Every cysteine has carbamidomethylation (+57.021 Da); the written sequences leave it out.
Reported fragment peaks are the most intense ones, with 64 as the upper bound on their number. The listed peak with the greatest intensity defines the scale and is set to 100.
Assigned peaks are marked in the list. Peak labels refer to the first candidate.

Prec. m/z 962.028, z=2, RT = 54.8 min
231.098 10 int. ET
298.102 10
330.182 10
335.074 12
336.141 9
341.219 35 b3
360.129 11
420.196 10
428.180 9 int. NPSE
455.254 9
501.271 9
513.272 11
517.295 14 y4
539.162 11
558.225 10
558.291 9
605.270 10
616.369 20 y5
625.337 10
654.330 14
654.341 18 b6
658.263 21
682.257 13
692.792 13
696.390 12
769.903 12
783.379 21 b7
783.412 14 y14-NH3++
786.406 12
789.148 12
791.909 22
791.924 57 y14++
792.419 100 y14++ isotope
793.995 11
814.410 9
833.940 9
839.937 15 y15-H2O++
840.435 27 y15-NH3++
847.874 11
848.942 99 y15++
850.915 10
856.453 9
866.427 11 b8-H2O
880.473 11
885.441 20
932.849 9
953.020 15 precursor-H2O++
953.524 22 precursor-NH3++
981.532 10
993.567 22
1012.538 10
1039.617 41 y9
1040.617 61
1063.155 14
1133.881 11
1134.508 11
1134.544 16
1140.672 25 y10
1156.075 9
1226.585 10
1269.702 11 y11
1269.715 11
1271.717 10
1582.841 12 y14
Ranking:
1) IINPSEETPVNIVQELK: 90%
Monoisotopic mass: 1922.0361 Da
Backbone bonds with an ion: 7 of 16
Protein match: Myo-inositol-1-phosphate synthase GAPDH-like domain-containing protein (NEF87_000715, A0ABY6HLP1)
Protein positions: 147-163
Species: Candidatus Lokiarchaeum
Order not shown by the fragments: P4-E6, P9-I12, Q14-K17

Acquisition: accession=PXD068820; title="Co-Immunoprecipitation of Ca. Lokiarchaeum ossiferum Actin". Organism of origin: Candidatus Lokiarchaeum ossiferum. The sample: material: formaldehyde-crosslinked cell lysate; treatment: anti-Lokiactin antibody pull-down; extract: immunoprecipitation, on-bead digest. Proteins were digested with trypsin. Which instrument? timsTOF HT.